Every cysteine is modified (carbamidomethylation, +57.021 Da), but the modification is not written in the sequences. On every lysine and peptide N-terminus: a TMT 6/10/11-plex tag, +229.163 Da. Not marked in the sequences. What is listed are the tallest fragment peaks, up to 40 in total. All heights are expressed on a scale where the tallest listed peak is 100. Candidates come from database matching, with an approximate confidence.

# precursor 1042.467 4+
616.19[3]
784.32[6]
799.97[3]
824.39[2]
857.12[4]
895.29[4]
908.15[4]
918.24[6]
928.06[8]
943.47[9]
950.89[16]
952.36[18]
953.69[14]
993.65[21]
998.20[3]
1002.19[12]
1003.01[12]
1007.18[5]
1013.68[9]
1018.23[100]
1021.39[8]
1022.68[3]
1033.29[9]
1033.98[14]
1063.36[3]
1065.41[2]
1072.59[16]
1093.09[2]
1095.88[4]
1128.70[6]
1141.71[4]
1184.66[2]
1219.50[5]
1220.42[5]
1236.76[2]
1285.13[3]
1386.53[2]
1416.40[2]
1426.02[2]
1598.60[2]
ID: AAEDMPEAEQDLERAPT[Phospho]PGGGHPDS[Phospho]PGLPAPAGQQQR - fairly confident, 90%
Molecular formula: C165[13C]4H267N50[15N]O66P2S | Calculated mass: 4165.8405 Da | Neutral mass: 4165.839 Da
Annotation:
y7+	784.32
y9+	952.36
y12+	1219.50
y13+	1386.53
y15+	1598.60
y15++	799.97
y22++	1141.71
b14++	908.15
b15++	943.47
b24+++	928.06
b28+++	1072.59
b17-H3PO4++	1033.98
b24-H3PO4+++	895.29
b25-H3PO4+++	950.89
b30-H3PO4+++	1095.88
y19++ or y20-H3PO4++	953.69
y20-H2O++ or y20-NH3++	993.65
y20++ or b27-H3PO4+++	1002.19
precursor-H3PO4++++	1018.23
y12+ 13C	1220.42

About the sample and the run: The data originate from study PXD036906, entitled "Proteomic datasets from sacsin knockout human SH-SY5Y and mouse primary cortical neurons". The sample originates from Mus musculus. Digestion enzyme: trypsin. Fragmented using CID. Fragment m/z values are accurate only to about 0.5.